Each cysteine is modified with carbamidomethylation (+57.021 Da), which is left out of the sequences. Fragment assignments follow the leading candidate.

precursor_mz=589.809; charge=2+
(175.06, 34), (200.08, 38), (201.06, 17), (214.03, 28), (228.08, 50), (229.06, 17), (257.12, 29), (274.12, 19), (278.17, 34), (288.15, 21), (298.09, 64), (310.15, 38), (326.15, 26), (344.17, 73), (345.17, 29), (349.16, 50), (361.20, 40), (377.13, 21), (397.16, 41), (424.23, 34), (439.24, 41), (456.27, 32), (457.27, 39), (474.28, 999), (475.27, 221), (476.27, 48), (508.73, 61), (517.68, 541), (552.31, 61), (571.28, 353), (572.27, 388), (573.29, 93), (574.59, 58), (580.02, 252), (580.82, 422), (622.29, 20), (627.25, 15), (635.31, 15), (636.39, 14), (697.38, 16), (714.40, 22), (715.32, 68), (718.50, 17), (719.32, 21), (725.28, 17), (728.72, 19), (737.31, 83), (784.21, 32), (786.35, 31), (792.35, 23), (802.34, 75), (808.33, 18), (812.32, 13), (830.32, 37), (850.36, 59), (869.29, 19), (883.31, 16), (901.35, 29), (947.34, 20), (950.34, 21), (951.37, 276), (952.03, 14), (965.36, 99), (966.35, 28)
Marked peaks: 278.17 [y2], 349.16 [y3], 737.31 [y7], 850.36 [y8], 951.37 [y9], 228.08 [b2], 830.32 [b8], 901.35 [b9], 719.32 [y7-18], 424.23 [b4-18], 725.28 [b7-18], 812.32 [b8-18], 200.08 [a2], 715.32 [a7], 802.34 [a8], 580.82 [prec-18^2]
Call: NITLDDASAPR[+6.0201] 99%
Modified residues: a heavy SILAC label on R11
Formula: C42[13C]6H81N15O19
Calculated mass: 1177.6034 Da
Share of listed intensity explained: 24%
Bond coverage: 5 of 10
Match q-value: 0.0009
From protein: Cold shock domain-containing protein E1 (CSDE1, O75534)
Position in protein: 759-769
Observed mass: 1177.603 Da

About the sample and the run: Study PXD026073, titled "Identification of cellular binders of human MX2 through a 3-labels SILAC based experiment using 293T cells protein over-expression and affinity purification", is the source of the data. Biological source: Homo sapiens. The study searches for cellular proteins that bind the interferon-induced antiviral protein MX2 in human 293T cells. Tagged MX2, MX1, the MX2 R11-13A mutant, GFP or GFP fused to the MX2 amino-terminal domain, or empty vector were over-expressed in cells labelled by 3-plex SILAC, affinity purified, pooled and compared by binding protein ratios. The proteins had been digested by trypsin. The experiment used LTQ Orbitrap Velos as its mass spectrometer. Fragments were measured at unit resolution, so match them within 0.5 m/z.